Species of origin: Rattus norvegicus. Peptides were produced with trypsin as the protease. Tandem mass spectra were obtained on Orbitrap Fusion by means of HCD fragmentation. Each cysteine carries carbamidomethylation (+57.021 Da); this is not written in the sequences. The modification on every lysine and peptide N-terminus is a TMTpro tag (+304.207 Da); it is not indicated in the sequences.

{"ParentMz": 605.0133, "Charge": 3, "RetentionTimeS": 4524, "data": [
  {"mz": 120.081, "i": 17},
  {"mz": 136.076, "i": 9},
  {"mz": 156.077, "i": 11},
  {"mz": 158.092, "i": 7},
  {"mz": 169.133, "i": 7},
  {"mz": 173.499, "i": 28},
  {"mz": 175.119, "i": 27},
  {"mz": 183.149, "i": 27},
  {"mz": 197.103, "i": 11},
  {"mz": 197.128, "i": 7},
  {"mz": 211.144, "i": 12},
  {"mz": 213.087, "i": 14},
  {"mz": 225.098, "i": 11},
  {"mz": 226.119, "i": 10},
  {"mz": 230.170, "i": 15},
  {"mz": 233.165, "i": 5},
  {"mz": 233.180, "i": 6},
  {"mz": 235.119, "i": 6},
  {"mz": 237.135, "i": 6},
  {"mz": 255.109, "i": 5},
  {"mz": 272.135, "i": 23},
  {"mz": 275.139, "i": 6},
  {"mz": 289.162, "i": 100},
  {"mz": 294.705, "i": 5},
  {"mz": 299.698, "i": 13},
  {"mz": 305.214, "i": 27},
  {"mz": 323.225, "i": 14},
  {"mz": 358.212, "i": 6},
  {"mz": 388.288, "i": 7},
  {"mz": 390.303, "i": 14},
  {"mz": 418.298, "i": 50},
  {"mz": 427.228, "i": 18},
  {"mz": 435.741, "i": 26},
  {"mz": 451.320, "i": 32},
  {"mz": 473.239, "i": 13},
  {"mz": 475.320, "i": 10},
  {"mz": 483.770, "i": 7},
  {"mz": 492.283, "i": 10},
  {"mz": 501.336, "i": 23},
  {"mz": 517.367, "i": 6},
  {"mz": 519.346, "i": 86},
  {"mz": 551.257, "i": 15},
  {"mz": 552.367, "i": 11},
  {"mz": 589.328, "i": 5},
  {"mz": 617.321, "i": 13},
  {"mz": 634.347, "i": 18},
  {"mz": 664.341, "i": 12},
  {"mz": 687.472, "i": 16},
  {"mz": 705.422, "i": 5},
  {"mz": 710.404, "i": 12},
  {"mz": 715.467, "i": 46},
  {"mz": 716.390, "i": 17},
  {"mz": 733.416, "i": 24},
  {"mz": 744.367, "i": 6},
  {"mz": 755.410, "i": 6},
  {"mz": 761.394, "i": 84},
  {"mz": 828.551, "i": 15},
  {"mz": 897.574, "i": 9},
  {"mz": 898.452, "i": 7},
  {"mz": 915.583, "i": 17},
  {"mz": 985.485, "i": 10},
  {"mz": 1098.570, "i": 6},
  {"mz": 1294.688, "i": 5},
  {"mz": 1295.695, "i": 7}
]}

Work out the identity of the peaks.
289.162 [y2]; 519.346 [b2]; 761.394 [y6]; 418.298 [b1]; 715.467 [b4]; 305.214 [intact tag]; 183.149 [int(PI-CO)]; 175.119 [y1]; 272.135 [y2-NH3]; 501.336 [b2-H2O]; 120.081 [imm F]; 915.583 [b6]; 687.472 [a4]; 828.551 [b5]; 551.257 [y4]; 390.303 [a1]; 473.239 [int(PIFD)]; 664.341 [y5]; 211.144 [int(PI)]; 225.098 [int(SH)]; 197.103 [int(SH-CO)]; 985.485 [y8]; 897.574 [b6-H2O]; 158.092 [y1-NH3]; 197.128 [int(PV)]; 898.452 [y7]; 169.133 [int(PV-CO)]; 1295.695 [y11 isotope]; 744.367 [y6-NH3]; 1098.570 [y9]; 235.119 [int(HP)]; 358.212 [int(PIF)]; 1294.688 [y11]; 705.422 [b10^2]

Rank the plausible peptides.
LTPVLSHPIFDNR
Confidence: near certain

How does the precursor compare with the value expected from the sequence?
Error -2.1 ppm vs. calculated m/z 605.0146.

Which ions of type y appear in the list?
y1, y2, y4, y5, y6, y7, y8, y9 and y11.

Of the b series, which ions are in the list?
b1, b2, b4, b5, b6 and b10.

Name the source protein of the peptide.
Transcription factor p65 (Rela, Q7TQN4), residues 175 to 187.